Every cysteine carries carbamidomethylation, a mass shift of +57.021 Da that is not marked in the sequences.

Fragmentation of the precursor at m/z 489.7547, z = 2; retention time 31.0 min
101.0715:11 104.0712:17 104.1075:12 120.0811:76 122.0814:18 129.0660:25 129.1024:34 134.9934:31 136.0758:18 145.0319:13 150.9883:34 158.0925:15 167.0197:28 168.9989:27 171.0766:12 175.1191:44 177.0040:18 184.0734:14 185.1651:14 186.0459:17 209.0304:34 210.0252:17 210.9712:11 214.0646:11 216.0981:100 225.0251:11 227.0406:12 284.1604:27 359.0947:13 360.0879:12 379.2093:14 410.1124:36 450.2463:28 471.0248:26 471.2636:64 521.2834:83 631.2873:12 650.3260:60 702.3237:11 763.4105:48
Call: TNLEAAGFR, probability 0.99
Mods: none
Chemical formula: C42H67N13O14
Mass error: +1.8 ppm
Share of listed intensity explained: 46%
Precursor neutral mass: 977.495 Da
Assignments: 101.0715 (AG-CO internal), 120.0811 (imm. F), 129.0660 (AG internal), 158.0925 (y(1)-NH3+), 175.1191 (y(1)+), 216.0981 (b(2)+), 379.2093 (y(3)+), 450.2463 (y(4)+), 521.2834 (y(5)+), 650.3260 (y(6)+), 763.4105 (y(7)+)

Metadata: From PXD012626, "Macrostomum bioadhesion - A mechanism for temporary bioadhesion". In terms of species, the sample is from Macrostomum lignano. Experimental condition: strain: DV1. Cleavage enzyme: trypsin. Peptides were fragmented with HCD and the spectra were recorded on Q Exactive.